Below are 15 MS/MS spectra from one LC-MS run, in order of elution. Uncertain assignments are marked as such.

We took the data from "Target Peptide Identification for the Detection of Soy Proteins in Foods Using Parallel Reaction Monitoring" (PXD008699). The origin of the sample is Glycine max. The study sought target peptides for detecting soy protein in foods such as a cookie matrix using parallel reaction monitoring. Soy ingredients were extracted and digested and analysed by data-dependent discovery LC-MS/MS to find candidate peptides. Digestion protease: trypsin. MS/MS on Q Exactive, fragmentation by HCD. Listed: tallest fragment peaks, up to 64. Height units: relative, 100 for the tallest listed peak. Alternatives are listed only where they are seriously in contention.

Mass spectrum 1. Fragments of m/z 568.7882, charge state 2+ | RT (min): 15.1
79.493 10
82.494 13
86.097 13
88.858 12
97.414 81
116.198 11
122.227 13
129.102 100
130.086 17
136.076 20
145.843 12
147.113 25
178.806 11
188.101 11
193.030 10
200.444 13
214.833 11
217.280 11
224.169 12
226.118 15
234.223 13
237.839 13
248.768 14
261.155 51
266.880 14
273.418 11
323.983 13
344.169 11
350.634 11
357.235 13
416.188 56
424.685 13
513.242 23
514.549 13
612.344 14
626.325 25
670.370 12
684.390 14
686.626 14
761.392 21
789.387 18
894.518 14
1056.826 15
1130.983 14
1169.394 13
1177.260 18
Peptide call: [Carbamidomethyl]-SRDPIYSNK (confidence 70%); or something else (confidence 30%)
Fragment assignments:
86.097: L/I immonium
129.102: y1-18
130.086: y1-17
136.076: Y immonium
147.113: y1
261.155: y2
416.188: b3
513.242: b4
626.325: b5
761.392: a6
789.387: b6

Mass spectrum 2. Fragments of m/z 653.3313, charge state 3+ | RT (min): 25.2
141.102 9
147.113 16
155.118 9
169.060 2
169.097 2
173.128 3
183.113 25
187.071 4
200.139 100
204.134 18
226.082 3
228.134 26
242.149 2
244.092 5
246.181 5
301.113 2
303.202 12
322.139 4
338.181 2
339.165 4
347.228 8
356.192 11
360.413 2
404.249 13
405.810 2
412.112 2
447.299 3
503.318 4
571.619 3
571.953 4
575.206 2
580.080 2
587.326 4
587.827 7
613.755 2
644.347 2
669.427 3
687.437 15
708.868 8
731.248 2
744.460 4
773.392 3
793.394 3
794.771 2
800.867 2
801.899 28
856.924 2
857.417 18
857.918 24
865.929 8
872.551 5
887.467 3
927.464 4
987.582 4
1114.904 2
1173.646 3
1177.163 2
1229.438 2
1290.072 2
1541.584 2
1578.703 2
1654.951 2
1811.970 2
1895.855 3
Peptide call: unknown

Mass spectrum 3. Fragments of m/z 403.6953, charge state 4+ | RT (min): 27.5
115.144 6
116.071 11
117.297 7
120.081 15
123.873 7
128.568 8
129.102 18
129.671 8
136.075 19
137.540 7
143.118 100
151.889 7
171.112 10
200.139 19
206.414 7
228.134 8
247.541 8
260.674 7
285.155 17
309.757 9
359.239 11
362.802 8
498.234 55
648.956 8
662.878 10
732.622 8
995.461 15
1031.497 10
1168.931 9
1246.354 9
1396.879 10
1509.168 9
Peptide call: unassigned

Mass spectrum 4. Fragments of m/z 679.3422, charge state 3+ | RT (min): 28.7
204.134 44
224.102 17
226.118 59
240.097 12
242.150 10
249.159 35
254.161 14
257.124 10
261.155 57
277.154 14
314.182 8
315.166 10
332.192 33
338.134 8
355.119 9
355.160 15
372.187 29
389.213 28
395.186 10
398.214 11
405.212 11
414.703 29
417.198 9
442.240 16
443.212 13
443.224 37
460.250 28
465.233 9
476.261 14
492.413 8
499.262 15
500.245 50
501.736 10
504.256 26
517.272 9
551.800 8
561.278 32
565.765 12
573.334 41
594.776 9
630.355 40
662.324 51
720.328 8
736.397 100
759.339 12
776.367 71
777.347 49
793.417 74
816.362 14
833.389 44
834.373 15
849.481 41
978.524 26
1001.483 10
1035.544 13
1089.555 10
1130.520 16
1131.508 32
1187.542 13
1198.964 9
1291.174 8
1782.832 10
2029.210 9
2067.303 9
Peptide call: none found

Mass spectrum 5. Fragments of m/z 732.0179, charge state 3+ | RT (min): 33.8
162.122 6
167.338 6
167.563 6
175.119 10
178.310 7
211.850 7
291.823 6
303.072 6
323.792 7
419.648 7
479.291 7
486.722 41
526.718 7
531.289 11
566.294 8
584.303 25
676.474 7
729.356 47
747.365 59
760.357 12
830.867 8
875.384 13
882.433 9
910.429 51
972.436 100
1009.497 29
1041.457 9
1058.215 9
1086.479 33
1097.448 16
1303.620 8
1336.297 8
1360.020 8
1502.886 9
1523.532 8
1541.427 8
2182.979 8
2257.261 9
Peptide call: [Carbamidomethyl]-VPAGTTYYVVNPDNDENLR (confidence 70%); or something else (confidence 30%)
Fragment assignments:
175.119: y1
486.722: y8^2
531.289: y4
566.294: b6-18
584.303: b6
729.356: b7-18
747.365: b7
760.357: y6
875.384: y7
882.433: a8
910.429: b8
972.436: y8
1009.497: b9
1086.479: y9

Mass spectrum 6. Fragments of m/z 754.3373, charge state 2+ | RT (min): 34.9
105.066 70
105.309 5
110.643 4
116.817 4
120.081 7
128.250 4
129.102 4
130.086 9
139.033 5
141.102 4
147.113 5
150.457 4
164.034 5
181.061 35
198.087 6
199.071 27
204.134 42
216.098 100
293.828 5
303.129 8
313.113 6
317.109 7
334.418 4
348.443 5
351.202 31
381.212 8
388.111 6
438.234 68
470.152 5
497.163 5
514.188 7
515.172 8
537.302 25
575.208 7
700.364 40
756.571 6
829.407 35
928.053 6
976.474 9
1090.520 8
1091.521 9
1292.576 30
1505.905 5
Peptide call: unknown

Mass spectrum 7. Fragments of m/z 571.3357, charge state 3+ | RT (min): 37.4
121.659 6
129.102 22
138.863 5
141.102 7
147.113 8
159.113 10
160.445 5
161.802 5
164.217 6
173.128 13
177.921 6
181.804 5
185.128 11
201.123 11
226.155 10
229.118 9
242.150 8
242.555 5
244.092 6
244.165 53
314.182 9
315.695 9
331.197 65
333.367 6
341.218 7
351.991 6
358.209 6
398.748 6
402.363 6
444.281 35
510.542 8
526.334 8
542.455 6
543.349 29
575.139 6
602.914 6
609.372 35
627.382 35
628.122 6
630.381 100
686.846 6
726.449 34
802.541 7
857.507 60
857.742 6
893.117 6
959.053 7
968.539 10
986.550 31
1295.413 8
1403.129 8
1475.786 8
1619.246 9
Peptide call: [Carbamidomethyl]-KQIVTVEGGLSVISPK (confidence 55%); or K[Carbamidomethyl]QIVTVEGGLSVISPK (confidence 15%); or something else (confidence 30%)
Fragment assignments for the first candidate:
129.102: y1-18
147.113: y1
173.128: internal VT-28
201.123: internal VT
226.155: y2-18
229.118: internal VE
242.150: internal QI
244.092: internal EGG
244.165: y2
314.182: b2
315.695: y6^2
331.197: y3
341.218: internal QIV
444.281: y4
526.334: b4
543.349: y5
609.372: b5-18
627.382: b5
630.381: y6
726.449: b6
857.507: y9
968.539: y10-18
986.550: y10

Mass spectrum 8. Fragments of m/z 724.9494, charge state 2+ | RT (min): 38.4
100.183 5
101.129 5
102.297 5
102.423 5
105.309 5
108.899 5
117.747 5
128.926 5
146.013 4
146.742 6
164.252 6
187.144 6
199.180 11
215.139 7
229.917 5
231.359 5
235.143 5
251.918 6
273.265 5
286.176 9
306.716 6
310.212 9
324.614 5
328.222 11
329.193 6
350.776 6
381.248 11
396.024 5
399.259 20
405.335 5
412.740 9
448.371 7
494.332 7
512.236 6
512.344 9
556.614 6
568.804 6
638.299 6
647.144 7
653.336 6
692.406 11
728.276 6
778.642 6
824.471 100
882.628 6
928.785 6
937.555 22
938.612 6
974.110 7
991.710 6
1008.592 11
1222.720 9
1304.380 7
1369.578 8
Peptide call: LITLAIPVNK[Carbamidomethyl]PGR (confidence 70%); or something else (confidence 30%)
Fragment assignments:
187.144: internal IT-28
199.180: a2
215.139: internal IT
286.176: internal TLA
310.212: b3-18
328.222: b3
329.193: y3
381.248: internal AIPV
399.259: internal ITLA
412.740: y7^2
494.332: b5-18
512.344: b5
824.471: y7
937.555: y8
1008.592: y9
1222.720: y11

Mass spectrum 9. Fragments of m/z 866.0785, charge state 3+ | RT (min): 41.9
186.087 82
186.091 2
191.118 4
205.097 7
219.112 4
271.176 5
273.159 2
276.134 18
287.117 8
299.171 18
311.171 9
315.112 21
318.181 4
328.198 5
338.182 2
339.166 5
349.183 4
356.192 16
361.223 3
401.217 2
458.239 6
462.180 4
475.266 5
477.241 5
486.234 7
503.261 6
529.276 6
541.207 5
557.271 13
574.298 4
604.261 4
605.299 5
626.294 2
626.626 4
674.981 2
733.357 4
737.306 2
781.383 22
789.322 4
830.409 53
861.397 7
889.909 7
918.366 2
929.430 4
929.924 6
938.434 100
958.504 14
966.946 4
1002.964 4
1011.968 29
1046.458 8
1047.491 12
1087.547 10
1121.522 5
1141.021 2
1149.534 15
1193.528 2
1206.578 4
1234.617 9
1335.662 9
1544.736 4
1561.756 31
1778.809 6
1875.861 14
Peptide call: [Carbamidomethyl]-GAIGFAFPGC[Carbamidomethyl]PETFEKPQQQSSR (confidence 65%); or something else (confidence 35%)
Fragment assignments:
186.087: b2
191.118: internal FA-28
205.097: internal GF
219.112: internal FA
271.176: a3
276.134: internal GFA
299.171: b3
315.112: internal PGC[Carbamidomethyl]
318.181: internal IGF
328.198: a4
338.182: b4-18
349.183: y3
356.192: b4
462.180: internal FPGC[Carbamidomethyl]
475.266: a5
477.241: y4
503.261: b5
541.207: internal PGC[Carbamidomethyl]PE
574.298: b6
604.261: internal PETFE
605.299: y5
733.357: y6
781.383: y13^2
830.409: y7
861.397: y14^2
889.909: y15^2
929.430: y16-18^2
929.924: y16-17^2
938.434: y16^2
958.504: y8
1002.964: y17-18^2
1011.968: y17^2
1047.491: y18^2
1087.547: y9
1141.021: y20-17^2
1149.534: y20^2
1234.617: y10
1335.662: y11
1544.736: y13-17
1561.756: y13
1778.809: y15
1875.861: y16

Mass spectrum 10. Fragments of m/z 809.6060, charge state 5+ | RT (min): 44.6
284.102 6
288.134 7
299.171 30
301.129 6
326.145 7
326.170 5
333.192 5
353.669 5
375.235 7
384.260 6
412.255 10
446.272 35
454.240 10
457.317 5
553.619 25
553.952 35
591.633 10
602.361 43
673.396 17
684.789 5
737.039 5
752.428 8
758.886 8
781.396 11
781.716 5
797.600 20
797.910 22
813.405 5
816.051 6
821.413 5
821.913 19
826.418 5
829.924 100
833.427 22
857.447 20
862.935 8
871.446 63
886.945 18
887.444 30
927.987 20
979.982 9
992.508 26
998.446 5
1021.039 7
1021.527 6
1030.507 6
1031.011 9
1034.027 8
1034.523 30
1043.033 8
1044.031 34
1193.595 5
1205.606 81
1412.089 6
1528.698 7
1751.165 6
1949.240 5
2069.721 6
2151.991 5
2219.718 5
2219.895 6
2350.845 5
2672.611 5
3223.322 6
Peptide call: LNALKPDNRIESEGGFIETWNPNNKPFQC[Carbamidomethyl]AGVALSR with an M+1 precursor (confidence 65%); or LNALKPDNRIESEGGFIETWN[Deamidated]PNNKPFQC[Carbamidomethyl]AGVALSR (confidence 25%); or something else (confidence 10%)
Fragment assignments for the first candidate:
288.134: internal TW
299.171: b3
301.129: internal WN
326.145: internal NPN
375.235: y3
384.260: a4
412.255: b4
446.272: y4
454.240: internal PNNK
553.619: y15^3
553.952: y15^3 M+1
591.633: y16^3
602.361: y6
673.396: y7
752.428: b7
781.396: y14^2
797.910: b15^2
821.413: y15-17^2
821.913: y15-17^2 M+1
829.924: y15^2
833.427: y8
862.935: b16-17^2
871.446: b16^2
886.945: y16^2
887.444: y16^2 M+1
927.987: b17^2
979.982: y17^2
992.508: b18^2
1030.507: y18^2
1031.011: y18^2 M+1
1034.027: b19-18^2
1034.523: b19-17^2
1043.033: b19^2
1205.606: y11

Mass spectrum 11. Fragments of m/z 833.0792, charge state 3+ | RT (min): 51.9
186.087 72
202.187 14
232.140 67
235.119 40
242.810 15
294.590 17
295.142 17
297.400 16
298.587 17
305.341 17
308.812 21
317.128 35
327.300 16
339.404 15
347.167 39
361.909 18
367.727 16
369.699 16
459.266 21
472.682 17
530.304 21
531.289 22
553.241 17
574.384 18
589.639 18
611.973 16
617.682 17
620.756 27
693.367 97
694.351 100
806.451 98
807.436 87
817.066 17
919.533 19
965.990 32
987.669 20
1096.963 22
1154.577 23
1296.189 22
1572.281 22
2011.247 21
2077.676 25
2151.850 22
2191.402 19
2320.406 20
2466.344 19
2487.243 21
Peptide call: NAM[Oxidation]FVPHYTLN[Deamidated]ANSIIYALN[Deamidated]GR (confidence 25%); or NAM[Oxidation]FVPHYTLN[Deamidated]ANSIIYALNGR with an M+1 precursor (confidence 20%); or NAM[Oxidation]FVPHYTLN[Deamidated]AN[Deamidated]SIIYALNGR (confidence 15%); or NAM[Oxidation]FVPHYTLNAN[Deamidated]SIIYALN[Deamidated]GR (confidence 10%); or something else (confidence 30%)
Fragment assignments for the first candidate:
186.087: b2
232.140: y2
347.167: y3
531.289: y5
694.351: y6
807.436: y7

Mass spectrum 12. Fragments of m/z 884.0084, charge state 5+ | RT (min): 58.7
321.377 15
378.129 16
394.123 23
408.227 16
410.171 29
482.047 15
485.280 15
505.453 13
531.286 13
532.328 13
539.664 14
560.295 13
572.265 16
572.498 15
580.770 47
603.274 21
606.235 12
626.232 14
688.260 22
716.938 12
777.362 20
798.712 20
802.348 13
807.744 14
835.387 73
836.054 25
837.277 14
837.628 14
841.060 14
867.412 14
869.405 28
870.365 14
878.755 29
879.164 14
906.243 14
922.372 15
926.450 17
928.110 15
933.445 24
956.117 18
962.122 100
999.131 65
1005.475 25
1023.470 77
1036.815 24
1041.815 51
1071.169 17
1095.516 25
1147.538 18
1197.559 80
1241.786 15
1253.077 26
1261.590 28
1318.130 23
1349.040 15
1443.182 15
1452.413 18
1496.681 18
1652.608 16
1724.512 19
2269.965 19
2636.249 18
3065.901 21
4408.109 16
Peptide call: YDDFFLSSTQAQQSYLQGFSHN[Deamidated]ILETSFHSEFEEINR (confidence 50%); or something else (confidence 50%)
Fragment assignments:
378.129: internal DDF
394.123: b3
408.227: internal FFL
410.171: internal DFF
531.286: y4
572.265: y9-17^2
580.770: y9^2
688.260: b5
798.712: y20^3
869.405: y14^2
870.365: b7-18
933.445: y23^3
1005.475: y8-18
1023.470: y8
1095.516: y18^2
1197.559: y20^2
1253.077: y21-17^2
1261.590: y21^2
1318.130: y22^2
1443.182: y24^2

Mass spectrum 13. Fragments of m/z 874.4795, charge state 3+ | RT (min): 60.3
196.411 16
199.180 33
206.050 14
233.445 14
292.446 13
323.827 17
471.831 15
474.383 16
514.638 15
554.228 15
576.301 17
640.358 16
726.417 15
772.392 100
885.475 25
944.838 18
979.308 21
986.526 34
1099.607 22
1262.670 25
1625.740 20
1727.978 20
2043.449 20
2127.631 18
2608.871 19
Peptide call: LIGLEYIISENLYLTLPDQEKR with an M+1 precursor (confidence 60%); or something else (confidence 40%)
Fragment assignments:
199.180: a2
772.392: y6
885.475: y7
986.526: y8
1099.607: y9
1262.670: y10

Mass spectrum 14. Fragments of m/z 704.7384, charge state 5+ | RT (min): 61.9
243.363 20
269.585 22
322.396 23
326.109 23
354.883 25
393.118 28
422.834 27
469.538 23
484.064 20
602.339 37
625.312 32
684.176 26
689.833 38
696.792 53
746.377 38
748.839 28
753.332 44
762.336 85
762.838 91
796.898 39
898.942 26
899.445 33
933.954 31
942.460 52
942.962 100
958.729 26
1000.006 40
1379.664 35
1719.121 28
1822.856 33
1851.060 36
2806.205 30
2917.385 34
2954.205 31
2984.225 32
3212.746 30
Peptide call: GKHQQEEENEGGSILSGFTLEFLEH[Carbamidomethyl]AFSVDK (confidence 25%); or GKHQQEEENEGGSILSGFTLEFLE[Carbamidomethyl]HAFSVDK (confidence 10%); or something else (confidence 65%)
Fragment assignments for the first candidate:
625.312: y10^2
689.833: y11^2
696.792: b13-18^2
746.377: y12^2
753.332: b14-18^2
762.336: b14^2
762.838: b14^2 M+1
796.898: y13^2
898.942: y15^2
899.445: y15^2 M+1
933.954: y16-17^2
942.460: y16^2
942.962: y16^2 M+1

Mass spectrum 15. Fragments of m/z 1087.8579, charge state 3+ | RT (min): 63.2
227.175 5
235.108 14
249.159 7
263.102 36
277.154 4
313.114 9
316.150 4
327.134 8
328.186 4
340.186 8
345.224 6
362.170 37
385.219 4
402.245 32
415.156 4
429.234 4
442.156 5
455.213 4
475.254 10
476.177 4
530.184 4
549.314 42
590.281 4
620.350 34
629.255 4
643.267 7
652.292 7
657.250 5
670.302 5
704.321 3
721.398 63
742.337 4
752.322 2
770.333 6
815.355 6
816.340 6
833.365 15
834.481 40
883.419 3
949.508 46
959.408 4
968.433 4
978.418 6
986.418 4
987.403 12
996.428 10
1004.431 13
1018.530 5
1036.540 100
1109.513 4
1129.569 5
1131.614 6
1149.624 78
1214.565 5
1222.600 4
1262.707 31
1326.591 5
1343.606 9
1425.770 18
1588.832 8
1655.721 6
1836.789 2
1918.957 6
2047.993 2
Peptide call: no confident match